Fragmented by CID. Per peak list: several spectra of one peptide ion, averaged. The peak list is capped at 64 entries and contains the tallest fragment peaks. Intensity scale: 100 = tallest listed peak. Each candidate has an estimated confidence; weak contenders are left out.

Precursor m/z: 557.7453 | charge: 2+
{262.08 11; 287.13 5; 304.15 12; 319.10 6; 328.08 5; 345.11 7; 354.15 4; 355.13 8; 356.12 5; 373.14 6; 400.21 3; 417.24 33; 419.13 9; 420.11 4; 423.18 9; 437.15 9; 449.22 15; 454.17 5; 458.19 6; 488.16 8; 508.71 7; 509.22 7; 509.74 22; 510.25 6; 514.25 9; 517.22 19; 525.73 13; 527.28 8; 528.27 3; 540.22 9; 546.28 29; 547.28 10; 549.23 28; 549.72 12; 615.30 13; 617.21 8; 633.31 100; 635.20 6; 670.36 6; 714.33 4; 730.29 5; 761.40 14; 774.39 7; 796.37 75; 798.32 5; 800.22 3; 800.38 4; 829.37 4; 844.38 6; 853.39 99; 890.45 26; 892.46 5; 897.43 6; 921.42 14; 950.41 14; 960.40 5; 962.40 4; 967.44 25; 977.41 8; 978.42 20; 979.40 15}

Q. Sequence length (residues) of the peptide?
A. It contains 9 residues.

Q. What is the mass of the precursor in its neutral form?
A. The expression (m/z − 1.00728) × 2 evaluates to 1113.476 Da.

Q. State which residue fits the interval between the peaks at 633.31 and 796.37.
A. The step is 163.06; tyrosine (Y) has residue mass 163.06 and matches it.

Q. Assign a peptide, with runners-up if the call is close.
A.
1) M(+15.99)NGYSEIER (very strong)

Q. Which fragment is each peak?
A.
ion	m/z
y2-NH3	287.13
y2	304.15
b3	319.10
y3-NH3	400.21
y3	417.24
parent-CH4SO^2+	525.73
y4-H2O	528.27
y4	546.28
y4 13C	547.28
parent-NH3^2+	549.23
parent-NH3^2+ 13C	549.72
y5-H2O	615.30
y5	633.31
y6	796.37
y7	853.39
y8-NH3	950.41
y8	967.44